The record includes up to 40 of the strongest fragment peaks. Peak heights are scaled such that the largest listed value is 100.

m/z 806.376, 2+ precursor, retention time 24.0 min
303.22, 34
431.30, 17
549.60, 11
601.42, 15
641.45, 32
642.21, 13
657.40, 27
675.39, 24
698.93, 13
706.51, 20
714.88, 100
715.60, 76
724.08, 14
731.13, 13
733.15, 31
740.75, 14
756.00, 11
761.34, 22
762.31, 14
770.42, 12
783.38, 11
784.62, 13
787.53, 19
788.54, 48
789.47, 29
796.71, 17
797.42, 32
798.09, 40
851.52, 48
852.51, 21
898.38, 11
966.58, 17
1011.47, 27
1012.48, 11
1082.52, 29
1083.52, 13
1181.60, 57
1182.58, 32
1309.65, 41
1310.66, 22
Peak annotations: 303.22 is y2 or a3, 431.30 is y3, 601.42 is y5, 641.45 is y10²⁺, 698.93 is y11²⁺, 724.08 is b12²⁺, 756.00 is y12²⁺, 761.34 is b6, 762.31 is b6 M+1, 797.42 is prec-H2O²⁺, 851.52 is y7, 852.51 is y7 M+1, 898.38 is b7, 966.58 is y8, 1011.47 is b8, 1012.48 is b8 M+1, 1082.52 is b9, 1083.52 is b9 M+1, 1181.60 is b10, 1182.58 is b10 M+1, 1309.65 is b11, 1310.66 is b11 M+1
Sequence: TNDWEDHLAVKHF
Conf.: 0.99
Modified residues: none | Calculated monoisotopic mass: 1610.7478 Da | Explained intensity: 51% | Precursor neutral mass: 1610.737 Da

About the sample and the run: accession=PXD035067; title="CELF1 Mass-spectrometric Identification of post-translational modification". The sample was obtained from Homo sapiens. Sample conditions: strain: MCF-10A; material: cells, GFP-CELF1 immunoprecipitate gel band; genotype: overexpression of GFP-tagged wild-type CELF1; extract: chymotrypsin digest. Cleaved with chymotrypsin. MS2 spectra: CID, acquired on Orbitrap Fusion Lumos. Fragment masses are of low resolution, good to about 0.5 m/z.